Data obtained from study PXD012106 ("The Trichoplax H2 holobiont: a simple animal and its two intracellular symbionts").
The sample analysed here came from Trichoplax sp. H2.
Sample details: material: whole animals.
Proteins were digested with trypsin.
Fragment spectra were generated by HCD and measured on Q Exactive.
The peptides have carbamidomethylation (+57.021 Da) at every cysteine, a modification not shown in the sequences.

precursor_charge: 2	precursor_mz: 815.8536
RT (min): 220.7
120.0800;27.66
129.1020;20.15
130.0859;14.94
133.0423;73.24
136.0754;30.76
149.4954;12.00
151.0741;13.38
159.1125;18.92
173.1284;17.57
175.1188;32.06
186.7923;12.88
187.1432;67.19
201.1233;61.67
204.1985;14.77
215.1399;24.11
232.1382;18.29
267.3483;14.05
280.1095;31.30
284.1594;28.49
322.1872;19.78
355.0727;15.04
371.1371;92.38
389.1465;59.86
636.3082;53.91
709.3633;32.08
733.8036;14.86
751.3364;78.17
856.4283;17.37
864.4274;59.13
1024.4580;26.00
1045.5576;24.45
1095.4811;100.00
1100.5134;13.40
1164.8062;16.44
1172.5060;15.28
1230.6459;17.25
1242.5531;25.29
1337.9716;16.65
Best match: EVCFACIDGQEFR [almost certain]
Modifications: only the fixed ones
Elemental formula: C69H103N19O23S2
Calculated monoisotopic mass: 1629.6916 Da
Precursor mass error: +0.7 ppm
Explained intensity: 58%
Source protein: Clathrin heavy chain (TRIADDRAFT_51044, B3SAN9)
Location: 1257-1269
Ions assigned:
- 120.0800: imm. F
- 133.0423: imm. C(cam)
- 175.1188: y1
- 201.1233: a2
- 322.1872: y2
- 371.1371: b3-H2O
- 389.1465: b3
- 636.3082: y5
- 751.3364: y6
- 864.4274: y7
- 1024.4580: y8
- 1095.4811: y9
- 1242.5531: y10